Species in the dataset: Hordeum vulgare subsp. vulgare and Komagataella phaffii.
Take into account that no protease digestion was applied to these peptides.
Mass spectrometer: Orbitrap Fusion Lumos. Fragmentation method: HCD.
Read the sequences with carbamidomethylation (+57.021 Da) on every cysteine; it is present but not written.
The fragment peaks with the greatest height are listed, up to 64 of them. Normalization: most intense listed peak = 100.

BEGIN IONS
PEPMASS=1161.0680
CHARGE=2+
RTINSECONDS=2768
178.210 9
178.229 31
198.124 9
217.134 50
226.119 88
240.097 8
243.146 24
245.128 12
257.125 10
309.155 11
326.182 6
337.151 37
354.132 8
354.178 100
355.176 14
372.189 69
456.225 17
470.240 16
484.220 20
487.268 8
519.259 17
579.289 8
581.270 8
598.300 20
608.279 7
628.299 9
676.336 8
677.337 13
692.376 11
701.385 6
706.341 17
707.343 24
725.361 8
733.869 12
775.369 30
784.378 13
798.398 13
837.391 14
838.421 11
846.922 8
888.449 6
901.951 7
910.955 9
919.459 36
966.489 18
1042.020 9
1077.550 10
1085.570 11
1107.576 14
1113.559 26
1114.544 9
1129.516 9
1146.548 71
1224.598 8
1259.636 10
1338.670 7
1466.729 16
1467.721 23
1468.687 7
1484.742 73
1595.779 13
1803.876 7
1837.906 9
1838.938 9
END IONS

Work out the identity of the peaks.
372.189 y(3)+ +PQQ; 519.259 y(4)+ +F; 784.378 y(6)+ +HQ; 1146.548 y(9)+ +PHQ; 1259.636 y(10)+ +L; 1484.742 y(12)+ +PQ; 1837.906 y(15)+ +PQQ; 919.459 y(15)++; 240.097 b(2)+ +[Gln->pyro-Glu]-QQ; 337.151 b(3)+ +P; 484.220 b(4)+ +F; 581.270 b(5)+ +P; 837.391 b(7)+ +QQ; 901.951 b(15)++; 257.125 y(2)-H2O+; 354.178 y(3)-H2O+; 1129.516 y(9)-NH3+; 1467.721 y(12)-NH3+; 1595.779 y(13)-NH3+; 798.398 y(13)-NH3++; 910.955 y(15)-NH3++; 309.155 a(3)+; 456.225 a(4)+; 470.240 QPFP internal; 579.289 PQQPQ internal; 598.300 PFPQQ internal; 628.299 PHQHQ internal; 692.376 PQQPQL internal; 775.369 PHQHQF internal

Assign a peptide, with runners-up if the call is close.
[Gln->pyro-Glu]-QQPFPQQPQLPHQHQFPQQ, 0.99